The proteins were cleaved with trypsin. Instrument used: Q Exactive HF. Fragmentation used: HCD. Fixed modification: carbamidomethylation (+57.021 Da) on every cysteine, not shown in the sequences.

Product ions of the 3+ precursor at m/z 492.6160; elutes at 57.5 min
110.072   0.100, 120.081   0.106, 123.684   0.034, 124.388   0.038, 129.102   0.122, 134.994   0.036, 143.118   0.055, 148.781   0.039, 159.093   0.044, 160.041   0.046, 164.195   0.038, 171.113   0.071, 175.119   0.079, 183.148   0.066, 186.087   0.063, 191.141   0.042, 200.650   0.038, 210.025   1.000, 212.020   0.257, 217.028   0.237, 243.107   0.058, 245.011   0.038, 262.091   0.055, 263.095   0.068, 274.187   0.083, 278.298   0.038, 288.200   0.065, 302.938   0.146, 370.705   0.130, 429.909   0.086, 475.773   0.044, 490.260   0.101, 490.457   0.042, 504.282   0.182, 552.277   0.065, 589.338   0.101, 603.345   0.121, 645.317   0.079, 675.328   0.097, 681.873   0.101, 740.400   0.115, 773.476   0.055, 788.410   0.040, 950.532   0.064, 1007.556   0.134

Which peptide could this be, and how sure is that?
LGQGLGPIHLSEVR
Conf.: high

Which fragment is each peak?
y9²⁺ (504.282), y9 (1007.556), y6²⁺ (370.705), y5 (603.345), y6 (740.400), y13²⁺ (681.873), y4 (490.260), y11²⁺ (589.338), imm. H (110.072), y2 (274.187), y1 (175.119), b2 (171.113), y8 (950.532), GQG internal (243.107), a2 (143.118), y8²⁺ (475.773)

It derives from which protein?
Lysyl oxidase homolog 4 (LOXL4, Q96JB6), residues 366 to 379.

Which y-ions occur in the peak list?
y1, y2, y4, y5, y6, y8, y9, y11 and y13.